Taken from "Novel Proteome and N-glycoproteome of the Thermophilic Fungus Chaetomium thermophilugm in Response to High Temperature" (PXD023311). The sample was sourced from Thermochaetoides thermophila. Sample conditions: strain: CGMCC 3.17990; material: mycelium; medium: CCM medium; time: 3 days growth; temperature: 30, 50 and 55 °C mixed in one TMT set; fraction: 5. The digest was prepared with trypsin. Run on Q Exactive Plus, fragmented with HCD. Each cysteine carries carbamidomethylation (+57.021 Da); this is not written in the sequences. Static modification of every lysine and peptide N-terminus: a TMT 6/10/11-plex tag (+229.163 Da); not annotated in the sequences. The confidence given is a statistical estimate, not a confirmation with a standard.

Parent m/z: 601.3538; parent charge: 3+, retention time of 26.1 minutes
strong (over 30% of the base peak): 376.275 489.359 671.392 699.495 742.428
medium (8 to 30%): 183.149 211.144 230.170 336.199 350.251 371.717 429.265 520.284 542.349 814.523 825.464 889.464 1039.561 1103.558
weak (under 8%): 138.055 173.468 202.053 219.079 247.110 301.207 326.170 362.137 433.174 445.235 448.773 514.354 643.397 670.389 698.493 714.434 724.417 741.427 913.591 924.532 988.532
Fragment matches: 376.275: y1 +K, 489.359: y2 +I, 699.495: y4 +PL, 350.251: y4^2, 814.523: y5 +D, 913.591: y6 +V, 301.207: b1 +A, 429.265: b2 +Q, 542.349: b3 +L, 671.392: b4 +E, 742.428: b5 +A, 889.464: b6 +M[Oxidation], 988.532: b7 +V, 1103.558: b8 +D, 724.417: b5-H2O, 825.464: b6-CH4SO, 924.532: b7-CH4SO, 1039.561: b8-CH4SO, 514.354: a3, 643.397: a4, 714.434: a5, 183.149: int. PL-CO, 211.144: int. PL, 219.079: int. AM[Oxidation], 247.110: int. M[Oxidation]V, 326.170: int. DPL, 362.137: int. M[Oxidation]VD, 433.174: int. AM[Oxidation]VD, 230.170: cleaved tag
Plausible peptides:
* AQLEAM[Oxidation]VDPLIK, almost certain
PTMs: oxidation on M6; Calculated mass: 1801.0425 Da; Precursor error: -1.6 ppm; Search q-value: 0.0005; Protein: Iron-sulfur cluster biogenesis chaperone, mitochondrial (CTHT_0033740, G0S5V3); Residues: 337-348; Taxon: Chaetomium thermophilum; Observed mass: 1801.040 Da; Order taken from the database: P9-L10